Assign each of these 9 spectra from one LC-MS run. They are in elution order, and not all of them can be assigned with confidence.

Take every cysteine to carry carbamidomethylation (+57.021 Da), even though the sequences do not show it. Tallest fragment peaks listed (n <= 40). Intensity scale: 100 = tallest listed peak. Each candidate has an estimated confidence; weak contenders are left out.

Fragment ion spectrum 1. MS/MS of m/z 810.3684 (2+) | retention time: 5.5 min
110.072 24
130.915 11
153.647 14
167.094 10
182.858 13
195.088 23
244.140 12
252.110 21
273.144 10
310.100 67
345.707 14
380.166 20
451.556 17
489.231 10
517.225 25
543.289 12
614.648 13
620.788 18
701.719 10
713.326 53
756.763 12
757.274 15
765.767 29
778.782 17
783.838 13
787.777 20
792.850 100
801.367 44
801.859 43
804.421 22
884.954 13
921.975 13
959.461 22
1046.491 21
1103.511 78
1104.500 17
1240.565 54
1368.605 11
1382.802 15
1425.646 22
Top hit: GHGQHGSGSGQSPSPSR
Reliability: 0.90
Close rivals: none found
Calculated monoisotopic mass: 1618.7196 Da
Bonds covered: 7 of 16
Protein match: Hornerin (HRNR, Q86YZ3)
Order not shown by the fragments: G1-H2, G8-S12, P13-R17
Assignments: immonium H = 110.072; a2 = 167.094; b2 = 195.088; y2-H2O = 244.140; b3 = 252.110; b4 = 380.166; a5 = 489.231; b5 = 517.225; y5 = 543.289; y13 2+ = 620.788; y15 2+ = 713.326; prec-H2O 2+ = 801.367; prec-NH3 2+ = 801.859; y10 = 959.461; y11 = 1046.491; y12 = 1103.511; y13 = 1240.565; y15 = 1425.646

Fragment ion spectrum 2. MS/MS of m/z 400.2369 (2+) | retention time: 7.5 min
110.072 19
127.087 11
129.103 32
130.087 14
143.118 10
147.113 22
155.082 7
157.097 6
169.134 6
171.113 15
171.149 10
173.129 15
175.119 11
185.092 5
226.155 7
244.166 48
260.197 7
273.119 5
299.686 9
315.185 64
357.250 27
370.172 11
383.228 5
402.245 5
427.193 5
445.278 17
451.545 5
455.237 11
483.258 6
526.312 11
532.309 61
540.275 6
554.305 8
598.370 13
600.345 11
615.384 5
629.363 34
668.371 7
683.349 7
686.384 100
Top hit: IGPSGQLK
Reliability: 0.99
Close rivals: none found
Calculated monoisotopic mass: 798.4600 Da
Bonds covered: 6 of 7
Protein match: Glycine--tRNA ligase 1, mitochondrial (GRS1, P38088)
Position in protein: 238-245
Order not shown by the fragments: G5-Q6
Assignments: int GP-CO = 127.087; y1-H2O = 129.103; y1-NH3 = 130.087; a2 = 143.118; y1 = 147.113; int GP = 155.082; int PS-CO = 157.097; b2 = 171.113; int PS = 185.092; y2 = 260.197; int SGQ = 273.119; y6 2+ = 315.185; int PSGQ = 370.172; y4 = 445.278; int PSGQL = 483.258; y5 = 532.309; b6 = 540.275; y6 = 629.363; y7-H2O = 668.371; y7 = 686.384

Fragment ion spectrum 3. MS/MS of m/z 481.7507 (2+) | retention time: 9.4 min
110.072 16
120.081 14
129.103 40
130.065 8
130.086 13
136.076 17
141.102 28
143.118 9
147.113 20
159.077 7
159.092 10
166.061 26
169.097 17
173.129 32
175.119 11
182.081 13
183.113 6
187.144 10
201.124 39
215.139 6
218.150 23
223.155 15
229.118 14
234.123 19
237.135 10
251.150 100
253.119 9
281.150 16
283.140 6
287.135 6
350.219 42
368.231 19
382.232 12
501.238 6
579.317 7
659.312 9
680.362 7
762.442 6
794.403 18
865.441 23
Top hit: PANTVFDAK
Reliability: 0.99
Close rivals: none found
Calculated monoisotopic mass: 961.4869 Da
Bonds covered: 6 of 8
Protein match: Heat shock protein SSA2 (SSA2, P10592)
Position in protein: 61-69
Order not shown by the fragments: V5-D7
Assignments: immonium F = 120.081; y1-H2O = 129.103; y1-NH3 = 130.086; a2 = 141.102; y1 = 147.113; b2 = 169.097; y2-NH3 = 201.124; y2 = 218.150; b3 = 283.140; int ANT = 287.135; y5 = 579.317; y6 = 680.362; y7 = 794.403; y8 = 865.441

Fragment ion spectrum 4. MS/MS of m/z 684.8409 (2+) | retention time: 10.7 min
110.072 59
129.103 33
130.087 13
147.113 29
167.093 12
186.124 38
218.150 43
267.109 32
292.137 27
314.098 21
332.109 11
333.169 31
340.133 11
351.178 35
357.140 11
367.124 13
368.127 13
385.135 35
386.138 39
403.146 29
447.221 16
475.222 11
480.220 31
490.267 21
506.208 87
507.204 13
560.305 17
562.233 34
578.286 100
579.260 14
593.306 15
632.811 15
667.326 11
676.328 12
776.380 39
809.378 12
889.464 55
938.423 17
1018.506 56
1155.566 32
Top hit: NVHELSELNDAK
Reliability: 0.99
Close rivals: none found
Calculated monoisotopic mass: 1367.6681 Da
Bonds covered: 8 of 11
Protein match: Alanine--tRNA ligase, mitochondrial (ALA1, P40825)
Position in protein: 499-510
Order not shown by the fragments: N1-V2, S6-E7, N9-D10
Assignments: immonium H = 110.072; y1-H2O = 129.103; y1-NH3 = 130.087; y1 = 147.113; a2 = 186.124; y2 = 218.150; int HE = 267.109; b3-H2O = 333.169; b3 = 351.178; y4 = 447.221; b4 = 480.220; y5 = 560.305; y10 2+ = 578.286; b5 = 593.306; prec-NH3 2+ = 676.328; y7 = 776.380; b7 = 809.378; y8 = 889.464; y9 = 1018.506; y10 = 1155.566

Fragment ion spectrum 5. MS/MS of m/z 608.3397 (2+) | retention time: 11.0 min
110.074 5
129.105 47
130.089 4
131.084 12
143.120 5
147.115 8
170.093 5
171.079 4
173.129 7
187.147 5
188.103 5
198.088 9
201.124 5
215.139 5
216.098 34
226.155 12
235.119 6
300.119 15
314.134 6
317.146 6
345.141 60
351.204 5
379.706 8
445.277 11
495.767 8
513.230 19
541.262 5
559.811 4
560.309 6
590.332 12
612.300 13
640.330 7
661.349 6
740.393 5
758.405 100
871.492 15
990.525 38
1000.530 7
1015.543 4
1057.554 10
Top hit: PKPNSELVFGK
Reliability: 0.75
Close rivals: none found
Assignments: y1-NH3 = 130.089; y1 = 147.115; b2 = 226.155; y3 = 351.204; y9 2+ = 495.767; y10 2+ = 559.811; y10 2+ iso1 = 560.309; y9 = 990.525

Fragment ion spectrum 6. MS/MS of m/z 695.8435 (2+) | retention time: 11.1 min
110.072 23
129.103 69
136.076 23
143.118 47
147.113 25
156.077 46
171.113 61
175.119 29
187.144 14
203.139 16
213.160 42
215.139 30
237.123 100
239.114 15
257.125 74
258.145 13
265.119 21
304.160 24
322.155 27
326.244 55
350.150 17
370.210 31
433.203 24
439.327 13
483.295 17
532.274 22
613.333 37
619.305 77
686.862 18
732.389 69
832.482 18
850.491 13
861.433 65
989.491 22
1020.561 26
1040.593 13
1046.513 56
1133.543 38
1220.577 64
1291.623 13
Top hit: VASSGQELSVEER
Reliability: 0.99
Close rivals: none found
Calculated monoisotopic mass: 1389.6736 Da
Bonds covered: 12 of 12
Order not shown by the fragments: none
Assignments: a2 = 143.118; b2 = 171.113; y1 = 175.119; b3 = 258.145; y2 = 304.160; y3 = 433.203; y4 = 532.274; y5 = 619.305; y6 = 732.389; y7 = 861.433; y8 = 989.491; y9 = 1046.513; y10 = 1133.543; y11 = 1220.577; y12 = 1291.623

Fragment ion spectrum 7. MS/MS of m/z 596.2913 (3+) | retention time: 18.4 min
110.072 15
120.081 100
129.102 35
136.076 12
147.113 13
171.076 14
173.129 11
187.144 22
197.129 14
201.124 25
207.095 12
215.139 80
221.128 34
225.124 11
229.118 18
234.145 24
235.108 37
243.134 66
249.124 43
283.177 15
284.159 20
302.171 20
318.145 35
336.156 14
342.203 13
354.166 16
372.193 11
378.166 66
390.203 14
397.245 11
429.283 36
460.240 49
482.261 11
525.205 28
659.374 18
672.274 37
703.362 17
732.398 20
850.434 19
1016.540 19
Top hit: HDGTNFVDEITEPGKK
Reliability: 0.90
Close rivals: none found
Calculated monoisotopic mass: 1785.8533 Da
Bonds covered: 5 of 15
Protein match: Alanine--tRNA ligase, mitochondrial (ALA1, P40825)
Position in protein: 533-548
Order not shown by the fragments: H1-N5, V7-I10, T11-E12, P13-K15
Assignments: immonium H = 110.072; immonium F = 120.081; y1-H2O = 129.102; y1 = 147.113; int PGK = 283.177; y4 = 429.283; b5 = 525.205; y6 = 659.374; b6 = 672.274

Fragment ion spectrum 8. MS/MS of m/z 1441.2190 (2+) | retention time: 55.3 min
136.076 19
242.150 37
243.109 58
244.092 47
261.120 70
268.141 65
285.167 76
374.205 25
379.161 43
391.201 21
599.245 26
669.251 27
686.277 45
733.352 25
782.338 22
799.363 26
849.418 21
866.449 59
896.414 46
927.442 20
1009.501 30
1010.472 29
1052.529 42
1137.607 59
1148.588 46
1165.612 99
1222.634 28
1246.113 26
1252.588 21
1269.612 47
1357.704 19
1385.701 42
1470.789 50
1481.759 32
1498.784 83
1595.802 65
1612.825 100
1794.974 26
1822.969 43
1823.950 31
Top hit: QRPGQGLEWIGYINPGNGYINYNEK selected as M+1
Reliability: 0.85
Close rivals: none found
Calculated monoisotopic mass: 2879.3991 Da
Bonds covered: 9 of 24
Order not shown by the fragments: Q1-R2, P3-E8, P15-Y22, N23-K25
Assignments: immonium Y = 136.076; int GQG = 243.109; int NE = 244.092; b2-NH3 = 268.141; b2 = 285.167; b8-NH3 = 849.418; b8 = 866.449; b9 = 1052.529; b10-NH3 = 1148.588; b10 = 1165.612; b11 = 1222.634; b22 2+ = 1246.113; a12 = 1357.704; b12 = 1385.701; a13 = 1470.789; b13-NH3 = 1481.759; b13 = 1498.784; b14-NH3 = 1595.802; b14 = 1612.825

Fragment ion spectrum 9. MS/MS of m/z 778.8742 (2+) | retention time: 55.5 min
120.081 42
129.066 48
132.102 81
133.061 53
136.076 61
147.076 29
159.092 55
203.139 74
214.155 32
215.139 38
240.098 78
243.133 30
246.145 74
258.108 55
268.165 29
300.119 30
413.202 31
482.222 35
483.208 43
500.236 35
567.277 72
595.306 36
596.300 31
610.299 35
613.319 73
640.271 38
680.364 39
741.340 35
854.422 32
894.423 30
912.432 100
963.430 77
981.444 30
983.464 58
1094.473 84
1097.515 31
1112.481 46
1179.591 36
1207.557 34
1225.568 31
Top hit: EQNPFVHEMLEAL
Reliability: 0.99
Close rivals: none found
Calculated monoisotopic mass: 1555.7341 Da
Bonds covered: 6 of 12
Protein match: Importin subunit beta-4 (KAP123, P40069)
Position in protein: 896-908
Order not shown by the fragments: E1-Q2, N3-E8
Assignments: immonium F = 120.081; y1 = 132.102; y2 = 203.139; b2-H2O = 240.098; b2 = 258.108; b8-H2O 2+ = 482.222; int PFVHE = 610.299; int PFVHEM = 741.340; b8-H2O = 963.430; b8 = 981.444; b9-H2O = 1094.473; b9 = 1112.481; b10-H2O = 1207.557; b10 = 1225.568

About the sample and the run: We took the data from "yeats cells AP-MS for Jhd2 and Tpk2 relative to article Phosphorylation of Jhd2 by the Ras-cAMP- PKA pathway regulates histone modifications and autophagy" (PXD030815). This sample is of Saccharomyces cerevisiae origin. Sample conditions: material: affinity-purified protein complexes from cell lysate; medium: YPD rich medium; time: grown to OD600 1.0; extract: anti-FLAG or IgG bead affinity purification, on-bead trypsin digest. Proteins were cut into peptides with trypsin. The mass spectrometer used was Q Exactive HF, with HCD as the fragmentation method.